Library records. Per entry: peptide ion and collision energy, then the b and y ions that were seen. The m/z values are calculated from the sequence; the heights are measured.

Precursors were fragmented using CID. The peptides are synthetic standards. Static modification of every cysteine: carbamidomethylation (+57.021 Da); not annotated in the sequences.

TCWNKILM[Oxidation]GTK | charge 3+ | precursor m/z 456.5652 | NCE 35
147.113	1	y1
153.095	1	y3 2+
226.612	1	y4 2+
248.160	1	y2
262.086	22	b2
283.154	2	y5 2+
305.182	3	y3
339.696	4	y6 2+
345.655	1	b5 2+
402.197	6	b6 2+
403.744	3	y7 2+
448.165	2	b3
452.217	1	y4
532.257	3	b8 2+
553.805	100	y9 2+
560.768	7	b9 2+
562.208	3	b4
565.301	21	y5
611.291	1	b10 2+
633.820	21	y10 2+
678.385	6	y6
690.303	5	b5
803.387	3	b6
806.480	1	y7
916.471	1	b7
920.523	1	y8
1063.506	1	b8
1120.528	1	b9

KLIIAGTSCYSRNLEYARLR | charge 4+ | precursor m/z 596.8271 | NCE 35
175.119	1	y1
178.139	1	b3 2+
242.186	3	b2
258.174	1	y4 2+
270.199	1	b5 2+
288.203	2	y2
339.706	9	y5 2+
345.530	1	y8 3+
349.234	1	b7 2+
355.270	4	b3
404.227	1	y6 2+
426.574	2	y10 3+
444.304	1	y3
460.769	2	y7 2+
468.354	6	b4
472.765	1	b9 2+
515.341	1	y4
526.620	1	b14 3+
534.272	2	y12 3+
539.392	8	b5
554.297	2	b10 2+
563.283	2	y13 3+
595.841	1	y9 2+
596.413	1	b6
596.965	1	y14 3+
597.813	1	b11 2+
639.651	100	y16 3+
647.668	2	b17 3+
675.864	2	b12 2+
697.461	2	b7
699.702	4	b18 3+
720.889	2	y11 2+
732.885	2	b13 2+
737.397	6	b19 3+
784.493	2	b8
789.427	2	b14 2+
800.904	3	y12 2+
807.447	1	y6
844.420	3	y13 2+
853.948	7	b15 2+
894.944	1	y14 2+
920.531	1	y7
923.455	6	y15 2+
935.480	1	b16 2+
944.523	1	b9
958.973	13	y16 2+
1015.515	5	y17 2+
1034.574	1	y8
1072.057	1	y18 2+
1105.591	1	b19 2+
1107.587	1	b10
1128.599	1	y19 2+

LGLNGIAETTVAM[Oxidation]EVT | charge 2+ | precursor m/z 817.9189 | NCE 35
284.197	3	b3
348.177	15	y3
398.240	7	b4
455.261	3	b5
495.212	13	y4
566.249	47	y5
568.345	31	b6
639.382	20	b7
665.317	16	y6
766.365	27	y7
768.425	89	b8
867.413	40	y8
869.473	17	b9
970.520	28	b10
996.455	28	y9
1067.493	59	y10
1069.589	100	b11
1140.626	26	b12
1180.577	3	y11
1237.598	5	y12
1287.661	21	b13
1351.641	4	y13
1416.704	48	b14

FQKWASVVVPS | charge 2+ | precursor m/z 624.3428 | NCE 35
203.103	31	y2
276.134	2	b2
302.171	7	y3
331.176	1	b5 2+
401.239	2	y4
404.229	2	b3
424.227	1	b7 2+
473.761	3	b8 2+
500.308	2	y5
523.295	11	b9 2+
550.809	1	y10 2+
571.821	7	b10 2+
587.340	4	y6
590.309	1	b4
658.377	1	y7
661.346	5	b5
748.378	2	b6
844.456	1	y8
847.446	9	b7
946.515	17	b8
972.551	4	y9
1045.583	100	b9
1100.610	1	y10
1142.636	1	b10

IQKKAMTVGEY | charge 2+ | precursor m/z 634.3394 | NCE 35
182.081	4	y1
242.150	23	b2
285.192	1	b5 2+
311.124	3	y2
368.145	11	y3
370.245	3	b3
401.236	1	b7 2+
450.770	9	b8 2+
467.214	9	y4
479.281	8	b9 2+
498.340	7	b4
513.768	9	y9 2+
543.802	100	b10 2+
568.261	28	y5
569.377	42	b5
577.797	14	y10 2+
699.302	8	y6
700.417	29	b6
770.339	6	y7
801.465	17	b7
898.434	30	y8
900.534	46	b8
957.555	12	b9
1026.529	64	y9
1086.598	6	b10
1154.587	1	y10

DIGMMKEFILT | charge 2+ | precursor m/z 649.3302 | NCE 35
229.118	2	b2
233.150	8	y2
286.140	4	b3
346.234	1	y3
403.183	1	b7 2+
417.180	4	b4
476.717	1	b8 2+
493.302	1	y4
506.764	1	y8 2+
533.259	25	b9 2+
535.275	2	y9 2+
548.221	5	b5
589.801	100	b10 2+
591.817	1	y10 2+
622.345	1	y5
676.316	2	b6
750.440	5	y6
805.358	2	b7
881.480	9	y7
952.427	10	b8
1012.521	1	y8
1065.511	60	b9
1069.542	10	y9
1178.595	7	b10
1182.626	1	y10

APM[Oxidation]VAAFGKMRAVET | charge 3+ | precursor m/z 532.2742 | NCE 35
169.097	2	b2
249.108	1	y2
288.161	1	y5 2+
316.133	2	b3
348.177	1	y3
353.681	1	y6 2+
415.201	5	b4
417.729	2	y7 2+
419.214	2	y4
445.234	1	b9 2+
446.239	3	y8 2+
486.238	4	b5
510.754	24	b10 2+
519.774	4	y9 2+
555.292	4	y10 2+
557.275	5	b6
575.315	2	y5
588.804	2	b11 2+
590.811	21	y11 2+
624.323	2	b12 2+
640.345	48	y12 2+
673.857	11	b13 2+
704.344	5	b7
706.355	16	y6
713.863	100	y13 2+
738.379	34	b14 2+
761.365	2	b8
762.389	15	y14 2+
834.450	1	y7
889.460	1	b9
891.472	2	y8
1020.501	1	b10
1038.540	1	y9
1109.577	1	y10
1180.614	1	y11
1279.683	1	y12

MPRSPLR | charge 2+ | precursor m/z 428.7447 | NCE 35
175.119	72	y1
229.101	2	b2
285.147	4	b5 2+
288.203	3	y2
314.698	30	y5 2+
363.224	24	y6 2+
385.202	43	b3
385.256	43	y3
472.234	51	b4
472.288	51	y4
569.286	7	b5
628.389	2	y5
682.370	100	b6
725.442	3	y6

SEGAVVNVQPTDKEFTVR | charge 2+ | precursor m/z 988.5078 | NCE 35
274.103	1	b3
274.187	1	y2
345.140	2	b4
375.235	2	y3
444.209	4	b5
522.303	9	y4
543.277	2	b6
546.788	1	y9 2+
610.817	1	y10 2+
651.346	7	y5
657.320	4	b7
660.351	3	y11 2+
663.338	1	b13 2+
717.373	9	y12 2+
727.860	1	b14 2+
756.389	11	b8
766.907	17	y13 2+
779.441	29	y6
816.441	9	y14 2+
851.918	3	b16 2+
851.960	3	y15 2+
880.471	23	y16 2+
884.447	5	b9
894.468	5	y7
901.452	3	b17 2+
995.516	1	y8
1082.548	1	b11
1092.568	100	y9
1197.575	6	b12
1220.627	34	y10
1319.695	20	y11
1325.670	1	b13
1433.738	34	y12
1454.712	4	b14
1532.807	17	y13
1601.781	2	b15
1631.875	2	y14
1702.828	1	b16
1702.912	1	y15
1759.934	1	y16
1801.897	3	b17

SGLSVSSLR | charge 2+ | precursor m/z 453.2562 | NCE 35
145.061	1	b2
175.119	3	y1
258.145	24	b3
281.171	1	y5 2+
288.203	5	y2
324.687	1	y6 2+
345.177	21	b4
375.235	20	y3
381.229	22	y7 2+
409.740	2	y8 2+
444.245	100	b5
462.267	99	y4
531.277	8	b6
561.336	42	y5
618.309	1	b7
648.367	85	y6
731.393	2	b8
761.452	6	y7
818.473	1	y8

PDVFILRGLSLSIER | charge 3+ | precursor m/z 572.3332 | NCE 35
175.119	1	y1
209.126	1	y3 2+
213.087	16	b2
252.642	1	y4 2+
304.162	2	y2
309.184	1	y5 2+
312.155	10	b3
352.701	1	y6 2+
409.243	1	y7 2+
417.246	4	y3
421.250	8	b7 2+
437.753	1	y8 2+
449.761	3	b8 2+
459.224	9	b4
504.278	14	y4
506.303	9	b9 2+
515.804	15	y9 2+
549.819	21	b10 2+
572.308	1	b5
572.346	1	y10 2+
606.361	8	b11 2+
617.362	8	y5
628.888	40	y11 2+
649.877	2	b12 2+
685.392	4	b6
702.422	100	y12 2+
704.394	16	y6
706.419	3	b13 2+
751.956	95	y13 2+
770.940	2	b14 2+
809.470	62	y14 2+
817.478	1	y7
841.493	2	b7
874.499	4	y8
898.515	4	b8
1011.599	2	b9
1030.600	1	y9
1098.631	1	b10
1211.715	1	b11
1298.747	1	b12

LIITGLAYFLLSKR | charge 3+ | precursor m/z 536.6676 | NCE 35
152.111	1	y2 2+
175.119	1	y1
227.175	9	b2
252.169	1	y4 2+
303.214	1	y2
340.259	1	b3
382.245	1	y6 2+
390.246	1	y3
441.307	3	b4
498.329	2	b5
499.295	2	y8 2+
503.330	1	y4
555.837	1	y9 2+
584.348	6	y10 2+
611.413	1	b6
616.414	1	y5
634.872	14	y11 2+
682.450	4	b7
691.414	100	y12 2+
717.442	1	b13 2+
747.956	4	y13 2+
763.482	1	y6
845.513	1	b8
926.546	1	y7
992.582	1	b9
997.583	1	y8

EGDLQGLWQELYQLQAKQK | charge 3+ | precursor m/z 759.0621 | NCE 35
275.171	1	y2
302.098	3	b3
358.227	1	y6 2+
403.266	1	y3
415.182	3	b4
422.256	1	y7 2+
474.303	1	y4
503.788	2	y8 2+
543.241	6	b5
560.330	1	y9 2+
600.262	1	b6
602.362	1	y5
624.851	3	y10 2+
688.880	19	y11 2+
713.346	3	b7
715.446	3	y6
781.920	91	y12 2+
838.462	26	y13 2+
843.505	1	y7
931.002	100	y15 2+
1027.484	1	b9
1065.037	1	b18 2+
1073.568	1	y18 2+
1119.652	1	y9
1156.527	1	b10
1269.611	1	b11
1560.733	1	b13